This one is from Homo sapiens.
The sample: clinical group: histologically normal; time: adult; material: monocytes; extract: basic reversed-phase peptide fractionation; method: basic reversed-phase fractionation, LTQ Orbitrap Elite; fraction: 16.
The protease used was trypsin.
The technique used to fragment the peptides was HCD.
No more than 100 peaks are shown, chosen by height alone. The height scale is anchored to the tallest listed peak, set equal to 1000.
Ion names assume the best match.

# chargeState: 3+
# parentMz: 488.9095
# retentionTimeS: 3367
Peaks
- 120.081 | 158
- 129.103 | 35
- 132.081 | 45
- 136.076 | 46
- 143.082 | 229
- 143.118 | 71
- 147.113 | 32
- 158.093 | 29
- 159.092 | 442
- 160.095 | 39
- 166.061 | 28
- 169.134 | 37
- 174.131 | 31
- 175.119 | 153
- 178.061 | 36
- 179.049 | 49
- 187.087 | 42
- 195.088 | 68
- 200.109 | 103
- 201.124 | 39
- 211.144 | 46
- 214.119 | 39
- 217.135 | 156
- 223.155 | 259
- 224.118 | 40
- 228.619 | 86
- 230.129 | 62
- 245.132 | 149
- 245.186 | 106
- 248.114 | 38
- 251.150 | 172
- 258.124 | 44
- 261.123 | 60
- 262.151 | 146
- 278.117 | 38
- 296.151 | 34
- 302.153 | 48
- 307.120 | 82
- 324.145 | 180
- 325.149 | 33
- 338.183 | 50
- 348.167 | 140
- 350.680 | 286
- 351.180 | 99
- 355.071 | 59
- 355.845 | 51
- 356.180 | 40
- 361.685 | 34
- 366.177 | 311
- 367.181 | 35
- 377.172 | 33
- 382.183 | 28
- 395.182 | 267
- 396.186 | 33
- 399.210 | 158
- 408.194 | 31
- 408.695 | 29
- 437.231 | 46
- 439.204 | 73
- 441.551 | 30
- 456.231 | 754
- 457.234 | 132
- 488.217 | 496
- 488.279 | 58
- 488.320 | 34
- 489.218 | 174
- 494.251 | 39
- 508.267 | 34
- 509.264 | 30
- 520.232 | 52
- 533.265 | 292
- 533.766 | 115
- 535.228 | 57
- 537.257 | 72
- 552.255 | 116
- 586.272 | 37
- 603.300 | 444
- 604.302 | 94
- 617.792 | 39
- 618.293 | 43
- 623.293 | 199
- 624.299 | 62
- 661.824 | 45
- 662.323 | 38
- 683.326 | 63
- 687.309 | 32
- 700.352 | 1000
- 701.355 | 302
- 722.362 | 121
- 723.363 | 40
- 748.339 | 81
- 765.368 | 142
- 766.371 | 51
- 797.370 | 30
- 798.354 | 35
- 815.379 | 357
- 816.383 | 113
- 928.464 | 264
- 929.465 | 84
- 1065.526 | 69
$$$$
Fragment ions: {"175.119": "y1", "262.151": "y2", "399.210": "y3", "200.109": "y3(2+)", "456.231": "y4", "228.619": "y4(2+)", "603.300": "y5", "302.153": "y5(2+)", "700.352": "y6", "350.680": "y6(2+)", "815.379": "y7", "408.194": "y7(2+)", "928.464": "y8", "1065.526": "y9", "533.265": "y9(2+)", "355.845": "y9(3+)", "661.824": "y11(2+)", "441.551": "y11(3+)", "143.082": "b1", "214.119": "b2", "537.257": "b4", "765.368": "b6", "158.093": "y1-NH3", "439.204": "y4-NH3", "586.272": "y5-NH3", "683.326": "y6-NH3", "797.370": "y7-H2O", "798.354": "y7-NH3", "617.792": "y10-NH3(2+)", "382.183": "b3-H2O", "509.264": "a4", "195.088": "internal GH", "223.155": "internal HI-CO", "230.129": "internal AW-CO", "251.150": "internal HI", "258.124": "internal AW", "296.151": "internal WH-CO", "324.145": "internal WH", "366.177": "internal HID", "395.182": "internal AWH", "437.231": "internal WHI", "508.267": "internal AWHI", "552.255": "internal WHID", "120.081": "F immonium", "159.092": "W immonium", "160.095": "W immonium M+1", "325.149": "internal WH M+1", "351.180": "y6(2+) M+1", "356.180": "y9(3+) M+1", "367.181": "internal HID M+1", "396.186": "internal AWH M+1", "408.695": "y7(2+) M+1", "457.234": "y4 M+1", "533.766": "y9(2+) M+1", "604.302": "y5 M+1", "618.293": "y10-NH3(2+) M+1", "662.323": "y11(2+) M+1", "701.355": "y6 M+1", "766.371": "b6 M+1", "816.383": "y7 M+1", "929.465": "y8 M+1"}
Plausible peptides:
1. (carb)-VAWHIDPFGHSR (99%)
Chemical formula: C67H93N21O17; Precursor error: +0.6 ppm; Intensity explained: 74%; Organism: Homo sapiens; Observed mass: 1463.707 Da; Order taken from the database: none